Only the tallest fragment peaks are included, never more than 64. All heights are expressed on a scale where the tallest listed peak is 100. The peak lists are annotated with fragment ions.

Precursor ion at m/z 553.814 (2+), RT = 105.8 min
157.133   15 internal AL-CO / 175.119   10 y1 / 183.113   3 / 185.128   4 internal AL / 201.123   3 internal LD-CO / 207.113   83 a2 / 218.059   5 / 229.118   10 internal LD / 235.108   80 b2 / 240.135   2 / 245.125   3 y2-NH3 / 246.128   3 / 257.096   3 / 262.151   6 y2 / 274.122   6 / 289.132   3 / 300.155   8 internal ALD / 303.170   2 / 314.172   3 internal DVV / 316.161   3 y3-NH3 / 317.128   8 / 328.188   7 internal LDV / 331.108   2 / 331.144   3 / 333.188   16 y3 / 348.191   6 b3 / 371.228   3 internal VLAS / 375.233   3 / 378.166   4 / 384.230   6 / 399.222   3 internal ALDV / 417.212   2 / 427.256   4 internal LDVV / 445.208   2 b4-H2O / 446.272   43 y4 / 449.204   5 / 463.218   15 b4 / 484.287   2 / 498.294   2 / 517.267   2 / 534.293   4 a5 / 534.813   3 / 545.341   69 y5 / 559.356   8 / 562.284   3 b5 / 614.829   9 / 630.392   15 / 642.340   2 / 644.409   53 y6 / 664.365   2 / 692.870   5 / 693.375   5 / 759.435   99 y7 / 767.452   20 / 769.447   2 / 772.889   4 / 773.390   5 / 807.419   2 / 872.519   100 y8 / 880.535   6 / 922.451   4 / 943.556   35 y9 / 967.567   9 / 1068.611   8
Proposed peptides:
1) YALDVVLASR	confident, 99%
Calculated mass: 1105.6132 Da; Intensity explained: 80%; Protein: Phosphoribosylamine--glycine ligase (purD, O66949); Stretches of unproven order: none
Probable co-eluting peptide: IC[Carbamidomethyl]GVC[Carbamidomethyl]TSIHALASLR, 3+, precursor 553.29. Ions: 274.122: b2, 331.144: b3, 375.233: y3, 559.356: y5, 630.392: y6, 767.452: y7, 880.535: y8, 967.567: y9, 1068.611: y10

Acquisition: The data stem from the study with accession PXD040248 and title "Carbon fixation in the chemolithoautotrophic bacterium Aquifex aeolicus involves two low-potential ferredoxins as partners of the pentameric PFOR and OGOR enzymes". Sampled organism(s): Aquifex aeolicus. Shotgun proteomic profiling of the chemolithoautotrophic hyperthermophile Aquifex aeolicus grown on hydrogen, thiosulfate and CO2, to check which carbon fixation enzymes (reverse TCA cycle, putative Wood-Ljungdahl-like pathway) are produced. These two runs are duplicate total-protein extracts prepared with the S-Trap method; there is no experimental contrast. Recorded for this sample: strain: VF5; material: cells; medium: SME mineral medium with H2/CO2 and thiosulfate; time: late exponential phase; extract: soluble fraction. Enzyme: trypsin. Data were collected with HCD fragmentation on Q Exactive.